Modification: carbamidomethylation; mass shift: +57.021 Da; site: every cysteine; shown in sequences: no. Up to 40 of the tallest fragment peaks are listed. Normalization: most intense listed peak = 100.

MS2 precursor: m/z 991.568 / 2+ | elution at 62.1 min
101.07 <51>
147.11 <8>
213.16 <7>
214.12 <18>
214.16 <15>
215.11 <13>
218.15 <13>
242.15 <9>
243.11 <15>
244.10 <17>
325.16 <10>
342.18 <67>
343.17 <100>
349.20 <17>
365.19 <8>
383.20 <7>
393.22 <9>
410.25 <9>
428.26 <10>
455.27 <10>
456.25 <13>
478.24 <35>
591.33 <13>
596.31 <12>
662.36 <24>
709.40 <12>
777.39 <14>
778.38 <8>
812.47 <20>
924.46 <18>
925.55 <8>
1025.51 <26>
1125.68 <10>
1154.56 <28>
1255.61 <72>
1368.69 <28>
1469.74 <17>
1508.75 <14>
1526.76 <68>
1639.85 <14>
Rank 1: LVVMGEEVTVIPAQIDLR
Estimated probability: 60%
Neutral mass: 1981.121 Da
Marked peaks:
812.47 → y7
1125.68 → y10
925.55 → y8
213.16 → b2

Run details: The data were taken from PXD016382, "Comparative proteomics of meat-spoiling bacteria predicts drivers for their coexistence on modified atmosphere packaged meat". Conditions of this sample: material: bacterial cells; medium: meat simulation medium; time: exponential growth phase. Protease for the digest: trypsin. Instrument: Q Exactive HF-X (fragmentation by HCD).